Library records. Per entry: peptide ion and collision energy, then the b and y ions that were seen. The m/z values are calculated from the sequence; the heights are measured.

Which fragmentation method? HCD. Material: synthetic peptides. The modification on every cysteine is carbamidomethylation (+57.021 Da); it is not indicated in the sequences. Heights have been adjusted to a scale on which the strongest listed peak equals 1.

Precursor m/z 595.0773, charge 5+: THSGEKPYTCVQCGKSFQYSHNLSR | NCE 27
175.119:0.065 y1 / 239.114:1.000 b2 / 262.151:0.055 y2 / 313.672:0.168 y5^2 / 326.146:0.074 b3 / 357.188:0.045 y6^2 / 375.235:0.091 y3 / 438.720:0.066 y7^2 / 450.714:0.044 b8^2 / 489.278:0.268 y4 /
512.210:0.101 b5 / 571.271:0.082 y14^3 / 576.283:0.078 y9^2 / 581.253:0.125 b10^2 / 619.799:0.274 y10^2 / 626.337:0.173 y5 / 630.788:0.057 b11^2 / 640.305:0.067 b6 / 657.637:0.132 y16^3 / 683.847:0.069 y11^2 /
691.319:0.255 y17^3 / 694.817:0.087 b12^2 / 699.316:0.069 b18^3 / 712.357:0.124 y12^2 / 713.369:0.151 y6 / 778.025:0.367 y19^3 / 792.373:0.192 y13^2 / 856.402:0.111 y14^2

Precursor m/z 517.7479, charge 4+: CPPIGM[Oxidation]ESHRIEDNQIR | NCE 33
175.119:0.274 y1 / 258.091:0.066 b2 / 288.203:0.133 y2 / 355.143:0.106 b3 / 394.211:0.047 y9^3 / 416.262:0.077 y3 / 423.222:0.119 y10^3 / 468.228:0.025 b4 / 515.248:0.047 y12^3 / 522.283:0.126 y8^2 /
525.249:0.165 b5 / 530.305:0.393 y4 / 534.255:0.169 y13^3 / 571.949:0.103 y14^3 / 590.813:0.403 y9^2 / 604.300:1.000 y15^3 / 634.329:0.443 y10^2 / 636.651:0.199 y16^3 / 645.331:0.097 y5 / 672.284:0.020 b6 /
698.850:0.422 y11^2 / 772.368:0.078 y12^2 / 774.374:0.059 y6 / 800.878:0.895 y13^2 / 857.420:0.258 y14^2 / 887.458:0.059 y7 / 905.947:0.019 y15^2

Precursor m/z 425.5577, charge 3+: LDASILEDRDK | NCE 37
147.113:0.065 y1 / 229.118:0.222 b2 / 262.140:0.049 y2 / 267.138:0.004 y4^2 / 300.155:0.023 b3 / 331.659:0.008 y5^2 / 388.201:0.106 y6^2 / 418.241:0.257 y3 / 444.743:0.026 y7^2 / 488.259:0.024 y8^2 /
523.777:0.006 y9^2 / 533.268:0.380 y4 / 662.310:0.622 y5 / 775.394:1.000 y6 / 888.479:0.173 y7 / 975.511:0.146 y8

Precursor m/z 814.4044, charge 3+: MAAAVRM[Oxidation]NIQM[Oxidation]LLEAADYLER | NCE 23
175.119:0.088 y1 / 203.085:0.058 b2 / 274.122:0.112 b3 / 304.162:0.062 y2 / 345.159:0.066 b4 / 417.246:0.040 y3 / 487.749:0.070 b9^2 / 551.778:0.219 b10^2 / 580.309:0.132 y4 / 600.329:0.044 b6 /
625.296:1.000 b11^2 / 670.332:0.105 y11^2 / 681.838:0.803 b12^2 / 695.336:0.304 y5 / 734.361:0.109 y12^2 / 738.380:0.390 b13^2 / 747.364:0.032 b7 / 766.373:0.533 y6 / 802.901:0.364 b14^2 / 837.410:0.644 y7 /
838.420:0.300 b15^2 / 861.407:0.082 b8 / 873.939:0.056 b16^2 / 931.452:0.082 b17^2 / 966.453:0.926 y8 / 974.491:0.272 b9 / 999.493:0.153 y16^2 / 1012.984:0.035 b18^2 / 1049.027:0.125 y17^2 / 1069.526:0.037 b19^2 /
1079.537:0.420 y9 / 1084.546:0.132 y18^2 / 1102.550:0.153 b10 / 1120.064:0.159 y19^2 / 1155.583:0.065 y20^2 / 1192.621:0.161 y10 / 1249.585:0.048 b11 / 1339.656:0.135 y11 / 1362.669:0.045 b12

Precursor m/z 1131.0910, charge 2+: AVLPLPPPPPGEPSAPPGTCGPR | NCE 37
171.113:0.084 b2 / 284.197:0.084 b3 / 381.250:0.100 b4 / 690.322:0.111 y14^2 / 738.849:1.000 y15^2 / 787.375:0.440 y16^2 / 835.901:0.283 y17^2 / 841.398:0.327 y8 / 884.428:0.109 y18^2 / 912.436:0.086 y9 /
1096.520:0.443 y11 / 1282.584:0.088 y13 / 1379.637:0.203 y14 / 1476.690:0.149 y15 / 1573.743:0.220 y16 / 1670.796:0.114 y17 / 1767.848:0.154 y18

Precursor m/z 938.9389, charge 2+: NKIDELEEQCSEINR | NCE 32
175.119:0.114 y1 / 243.145:0.549 b2 / 289.162:0.127 y2 / 356.229:0.436 b3 / 402.246:0.149 y3 / 471.256:0.129 b4 / 600.299:0.150 b5 / 618.321:0.140 y5 / 713.383:0.126 b6 / 778.351:0.276 y6 /
842.425:0.100 b7 / 881.917:0.190 y14^2 / 906.410:0.228 y7 / 971.468:0.068 b8 / 1035.452:0.366 y8 / 1099.527:0.058 b9 / 1164.495:0.625 y9 / 1277.579:0.472 y10 / 1406.622:0.445 y11 / 1521.649:1.000 y12 /
1634.733:0.456 y13

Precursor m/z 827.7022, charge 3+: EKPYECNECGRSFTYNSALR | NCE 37
175.119:0.184 y1 / 359.240:0.039 y3 / 446.272:0.048 y4 / 560.315:0.063 y5 / 636.328:0.030 y11^2 / 716.344:0.151 y12^2 / 723.378:0.047 y6 / 780.865:0.085 y13^2 / 824.426:0.074 y7 / 837.886:0.065 y14^2 /
917.902:0.327 y15^2 / 971.495:0.043 y8 / 982.423:0.518 y16^2 / 1058.526:0.085 y9 / 1063.955:0.526 y17^2 / 1112.481:1.000 y18^2